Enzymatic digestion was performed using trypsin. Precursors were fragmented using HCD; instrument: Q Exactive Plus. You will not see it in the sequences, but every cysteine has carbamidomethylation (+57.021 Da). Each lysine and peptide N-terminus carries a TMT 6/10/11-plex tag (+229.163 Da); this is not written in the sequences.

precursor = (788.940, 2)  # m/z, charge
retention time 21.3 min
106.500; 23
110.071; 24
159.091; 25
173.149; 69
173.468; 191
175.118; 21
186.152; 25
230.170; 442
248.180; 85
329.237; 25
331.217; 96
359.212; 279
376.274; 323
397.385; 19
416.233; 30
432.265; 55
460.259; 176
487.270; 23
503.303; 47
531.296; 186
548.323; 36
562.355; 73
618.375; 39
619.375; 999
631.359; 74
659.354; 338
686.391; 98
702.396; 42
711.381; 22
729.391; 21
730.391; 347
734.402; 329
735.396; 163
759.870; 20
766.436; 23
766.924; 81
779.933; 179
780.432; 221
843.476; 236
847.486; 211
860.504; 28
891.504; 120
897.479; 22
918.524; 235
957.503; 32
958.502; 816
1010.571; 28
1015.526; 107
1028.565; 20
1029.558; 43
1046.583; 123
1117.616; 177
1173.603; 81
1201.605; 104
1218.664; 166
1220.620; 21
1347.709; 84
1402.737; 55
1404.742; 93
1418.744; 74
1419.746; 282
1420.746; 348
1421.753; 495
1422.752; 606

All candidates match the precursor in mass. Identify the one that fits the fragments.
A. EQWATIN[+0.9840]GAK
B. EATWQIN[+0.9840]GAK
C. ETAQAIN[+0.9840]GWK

C, peptide ETAQAIN[+0.9840]GWK. Per candidate, the matched b and y ions number 6 for A, 8 for B and 18 for C.

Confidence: 0.99
Labelled peaks:
ion	m/z
y1	376.274
y2	562.355
y3	619.375
y4	734.402
y5	847.486
y6	918.524
y7	1046.583
y8	1117.616
y9	1218.664
b1	359.212
b2	460.259
b3	531.296
b4	659.354
b5	730.391
b6	843.476
b7	958.502
b8	1015.526
b9	1201.605
y7-NH3	1029.558
a1	331.217
a2	432.265
a3	503.303
a4	631.359
a5	702.396
a9	1173.603
prec-H2O^2	779.933
prec-NH3^2	780.432
Imm-W	159.091
intact tag	230.170